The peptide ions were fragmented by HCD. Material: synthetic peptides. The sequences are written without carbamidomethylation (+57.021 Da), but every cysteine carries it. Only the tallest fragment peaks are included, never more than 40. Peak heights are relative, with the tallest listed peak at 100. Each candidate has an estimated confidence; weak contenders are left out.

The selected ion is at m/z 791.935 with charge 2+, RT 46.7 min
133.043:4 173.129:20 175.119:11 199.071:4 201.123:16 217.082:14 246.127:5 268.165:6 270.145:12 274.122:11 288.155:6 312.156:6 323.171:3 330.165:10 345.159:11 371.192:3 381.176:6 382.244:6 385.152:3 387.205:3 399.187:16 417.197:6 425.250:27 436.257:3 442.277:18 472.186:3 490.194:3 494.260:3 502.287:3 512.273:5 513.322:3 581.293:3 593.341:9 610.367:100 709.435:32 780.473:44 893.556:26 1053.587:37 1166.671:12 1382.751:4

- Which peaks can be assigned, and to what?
  y1 +R 175.119, y4 +PGI 442.277, y6 +PA 610.367, y7 +V 709.435, y8 +A 780.473, y9 +L 893.556, y10 +C 1053.587, y11 +L 1166.671, y13 +SE 1382.751, b2 +SL 201.123, b3 +S 288.155, b4 +E 417.197, y4-NH3 425.250, y6-NH3 593.341, b3-H2O 270.145, b4-H2O 399.187, b5-H2O 512.273, a2 173.129, int. SE-H2O 199.071, int. SE 217.082, int. LC-CO 246.127, int. AVP 268.165, int. LC 274.122, int. LSE-H2O 312.156, int. PAPG 323.171, int. LSE 330.165, int. CLA 345.159, int. LCL 387.205, int. PAPGI 436.257, int. SELC 490.194, Imm-C(cam) 133.043

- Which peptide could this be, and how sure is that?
  1. SLSELCLAVPAPGIR | near certain

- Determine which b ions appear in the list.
  b2, b3 and b4.

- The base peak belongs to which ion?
  m/z 610.367 = y6; the last 6 residues (PAPGIR), charge 1+.

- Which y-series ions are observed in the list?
  y1, y4, y6, y7, y8, y9, y10, y11 and y13.